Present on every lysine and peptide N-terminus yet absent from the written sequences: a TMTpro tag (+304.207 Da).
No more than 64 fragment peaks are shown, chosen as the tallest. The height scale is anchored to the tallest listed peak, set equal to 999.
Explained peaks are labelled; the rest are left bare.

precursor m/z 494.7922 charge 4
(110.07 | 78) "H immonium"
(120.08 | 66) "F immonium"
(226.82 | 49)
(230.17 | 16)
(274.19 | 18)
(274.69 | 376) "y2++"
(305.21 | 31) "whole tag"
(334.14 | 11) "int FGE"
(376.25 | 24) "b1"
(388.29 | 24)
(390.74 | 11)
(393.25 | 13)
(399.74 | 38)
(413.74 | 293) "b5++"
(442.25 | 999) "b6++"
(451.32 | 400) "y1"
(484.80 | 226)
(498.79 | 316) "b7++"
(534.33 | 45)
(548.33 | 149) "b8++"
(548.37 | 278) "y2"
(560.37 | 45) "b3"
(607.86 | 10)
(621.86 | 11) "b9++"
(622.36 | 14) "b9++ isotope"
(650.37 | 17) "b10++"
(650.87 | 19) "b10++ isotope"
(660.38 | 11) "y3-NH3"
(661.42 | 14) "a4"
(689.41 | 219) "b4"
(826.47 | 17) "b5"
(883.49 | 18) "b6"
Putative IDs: {"ALAEHGIVFGEPK": "99%"}
Calculated monoisotopic mass: 1975.1388 Da
Intensity explained: 88%
Bonds covered: 11 of 12

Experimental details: The protein sample was treated with trypsin for digestion. Run on Orbitrap Fusion Lumos.